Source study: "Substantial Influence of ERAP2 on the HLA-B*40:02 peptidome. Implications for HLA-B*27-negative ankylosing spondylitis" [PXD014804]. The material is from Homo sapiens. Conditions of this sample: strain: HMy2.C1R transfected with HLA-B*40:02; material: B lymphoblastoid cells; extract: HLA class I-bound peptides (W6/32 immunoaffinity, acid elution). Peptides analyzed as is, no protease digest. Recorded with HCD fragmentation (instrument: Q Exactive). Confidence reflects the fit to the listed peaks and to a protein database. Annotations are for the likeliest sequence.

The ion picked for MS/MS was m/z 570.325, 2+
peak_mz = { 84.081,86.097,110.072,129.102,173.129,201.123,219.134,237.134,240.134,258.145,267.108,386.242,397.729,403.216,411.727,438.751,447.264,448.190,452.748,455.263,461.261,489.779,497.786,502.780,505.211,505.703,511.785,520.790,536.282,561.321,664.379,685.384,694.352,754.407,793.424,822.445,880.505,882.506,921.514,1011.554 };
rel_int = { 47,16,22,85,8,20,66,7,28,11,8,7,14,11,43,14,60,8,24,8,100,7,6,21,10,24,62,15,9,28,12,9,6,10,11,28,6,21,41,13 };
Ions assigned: {"219.134": "y2", "455.263": "y4", "754.407": "y7", "882.506": "y8", "1011.554": "y9", "258.145": "b2", "386.242": "b3", "685.384": "b6", "822.445": "b7", "411.727": "b7++", "921.514": "b8", "461.261": "b8++", "511.785": "b9++", "201.123": "y2-H2O", "240.134": "b2-H2O", "403.216": "b7-NH3++", "452.748": "b8-NH3++", "502.780": "b9-H2O++", "561.321": "p-H2O++", "237.134": "int(HV)", "267.108": "int(EH)", "84.081": "imm K-NH3", "86.097": "imm L/I", "110.072": "imm H"}
Peptide call: KEKGLEHVTV - 99%
Modifications: none; Explained intensity: 69%; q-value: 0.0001; Organism: Homo sapiens; Stretches of unproven order: G4-E6